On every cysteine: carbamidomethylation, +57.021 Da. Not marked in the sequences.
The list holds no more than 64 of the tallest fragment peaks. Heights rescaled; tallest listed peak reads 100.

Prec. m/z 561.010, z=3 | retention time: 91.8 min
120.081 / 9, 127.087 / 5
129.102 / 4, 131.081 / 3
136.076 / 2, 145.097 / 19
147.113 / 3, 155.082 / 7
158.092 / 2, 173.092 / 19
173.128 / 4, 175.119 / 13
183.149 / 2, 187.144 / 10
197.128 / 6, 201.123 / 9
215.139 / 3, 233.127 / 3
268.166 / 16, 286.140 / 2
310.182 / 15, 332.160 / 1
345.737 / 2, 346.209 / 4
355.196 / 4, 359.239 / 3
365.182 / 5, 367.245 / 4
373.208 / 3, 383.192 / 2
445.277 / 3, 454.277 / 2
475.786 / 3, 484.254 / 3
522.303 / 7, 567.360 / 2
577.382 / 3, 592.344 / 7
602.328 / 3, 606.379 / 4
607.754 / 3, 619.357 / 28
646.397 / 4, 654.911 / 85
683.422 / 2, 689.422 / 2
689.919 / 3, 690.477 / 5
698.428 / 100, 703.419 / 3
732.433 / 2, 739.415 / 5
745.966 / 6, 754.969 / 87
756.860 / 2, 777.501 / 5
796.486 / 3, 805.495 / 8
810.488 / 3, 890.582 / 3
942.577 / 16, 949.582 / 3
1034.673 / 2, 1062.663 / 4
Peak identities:
136.076: immonium Y
145.097: a2
155.082: b2-18
158.092: y1-17
173.092: b2
173.128: internal-LS-28
175.119: y1
187.144: internal-TL-28
197.128: internal-TL-18
201.123: internal-LS
215.139: internal-TL
268.166: b3-18
310.182: y5^2
332.160: internal-PYA
355.196: b4-18
359.239: y3
367.245: internal-PLR
373.208: b4
454.277: internal-SPLR
522.303: y4
577.382: internal-PLRPL
602.328: y5-17
606.379: y10^2
619.357: y5
646.397: y11-17^2
654.911: y11^2
689.422: y12-18^2
689.919: y12-17^2
698.428: y12^2
745.966: y13-18^2
754.969: y13^2
796.486: y14-18^2
805.495: y14^2
942.577: y8
949.582: b9
1034.673: a10
1062.663: b10
Likeliest peptide: ATLSPLRPLLPYALR (near certain, 99%)
PTMs: none
Molecular formula: C79H133N21O19
Calculated monoisotopic mass: 1680.0087 Da
Backbone bonds with an ion: 11 of 14
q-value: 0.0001
Residues the ladder does not order: L6-R7, P8-L9, A13-L14

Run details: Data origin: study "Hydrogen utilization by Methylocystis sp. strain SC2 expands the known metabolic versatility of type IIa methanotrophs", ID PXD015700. Material from Methylocystis hydrogenophila was analysed. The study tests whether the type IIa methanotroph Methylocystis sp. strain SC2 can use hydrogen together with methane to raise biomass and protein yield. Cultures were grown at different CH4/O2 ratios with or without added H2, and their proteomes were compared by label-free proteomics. Digestion enzyme: trypsin. Spectra were acquired on Q Exactive.